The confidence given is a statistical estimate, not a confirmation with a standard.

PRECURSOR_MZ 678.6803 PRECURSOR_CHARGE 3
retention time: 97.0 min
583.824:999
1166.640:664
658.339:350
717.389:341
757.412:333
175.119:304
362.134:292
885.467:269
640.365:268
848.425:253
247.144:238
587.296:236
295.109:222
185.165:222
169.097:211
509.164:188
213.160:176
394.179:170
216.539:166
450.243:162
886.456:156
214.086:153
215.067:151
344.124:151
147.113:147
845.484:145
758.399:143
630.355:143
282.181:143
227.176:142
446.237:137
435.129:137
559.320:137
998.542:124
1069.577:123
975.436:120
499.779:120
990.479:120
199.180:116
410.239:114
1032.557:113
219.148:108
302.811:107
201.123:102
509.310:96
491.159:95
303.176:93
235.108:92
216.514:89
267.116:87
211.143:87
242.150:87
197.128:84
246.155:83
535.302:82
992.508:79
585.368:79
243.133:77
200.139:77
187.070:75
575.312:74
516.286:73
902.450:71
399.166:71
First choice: (+42.01)-GDFM(+15.99)FVIPALQVAHFQR (90%)
Chemical formula: C95H140N24O24S; Monoisotopic mass: 2033.0193 Da; Matched intensity: 65%; Bond coverage: 14 of 16; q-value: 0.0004; Precursor neutral mass: 2033.019 Da; Order taken from the database: G1-D2, F5-V6
Ions assigned: 169.097: internal PA, 175.119: y1, 185.165: internal VI-CO, 187.070: a2, 211.143: internal IP, 213.160: internal VI, 215.067: b2, 219.148: internal FV-CO, 242.150: internal LQ, 247.144: internal FV, 267.116: internal FM(+15.99)-CO, 282.181: internal IPA, 295.109: internal FM(+15.99), 303.176: y2, 344.124: b3-H2O, 362.134: b3, 394.179: internal M(+15.99)FV, 410.239: internal PALQ, 450.243: y3, 491.159: b4-H2O, 499.779: y8++, 509.164: b4, 509.310: internal PALQV, 535.302: y9++, 575.312: y10-NH3++, 583.824: y10++, 587.296: y4, 640.365: y11++, 658.339: y5, 757.412: y6, 885.467: y7, 998.542: y8, 1069.577: y9, 1166.640: y10

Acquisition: The biological source of the sample is Mus musculus. Recorded for this sample: strain: C57BL/6; material: jejunum enterocytes. Cleaved with trypsin. Spectra were acquired by HCD fragmentation.